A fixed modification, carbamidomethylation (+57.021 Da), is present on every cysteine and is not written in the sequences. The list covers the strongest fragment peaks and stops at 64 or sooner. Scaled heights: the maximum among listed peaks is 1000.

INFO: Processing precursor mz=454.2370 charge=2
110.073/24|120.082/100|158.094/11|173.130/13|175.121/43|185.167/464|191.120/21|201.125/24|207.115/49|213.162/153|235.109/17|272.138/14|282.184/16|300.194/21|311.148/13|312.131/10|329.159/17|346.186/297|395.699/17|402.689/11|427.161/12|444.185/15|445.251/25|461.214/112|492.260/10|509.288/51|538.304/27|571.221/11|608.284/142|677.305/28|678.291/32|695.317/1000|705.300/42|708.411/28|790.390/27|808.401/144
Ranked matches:
1) VLSFDGNR, probability 0.99
Modifications: none | Calculated monoisotopic mass: 906.4559 Da | Error: +3.9 ppm | Share of listed intensity explained: 91% | Bonds covered: 6 of 7 | Protein: BAG family molecular chaperone regulator 5 (BAG5, Q9UL15)
Matched peaks: 175.121 [y1+] | 346.186 [y3+] | 461.214 [y4+] | 608.284 [y5+] | 695.317 [y6+] | 808.401 [y7+] | 213.162 [b2+] | 300.194 [b3+] | 158.094 [y1-NH3+] | 272.138 [y2-NH3+] | 329.159 [y3-NH3+] | 444.185 [y4-NH3+] | 677.305 [y6-H2O+] | 678.291 [y6-NH3+] | 790.390 [y7-H2O+] | 395.699 [y7-H2O++] | 282.184 [b3-H2O+] | 185.167 [a2+] | 173.130 [internal-LS-CO] | 201.125 [internal-LS] | 207.115 [internal-SF-CO] | 235.109 [internal-SF] | 120.082 [immonium F]

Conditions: Sample species: Homo sapiens. Which fragmentation method? HCD.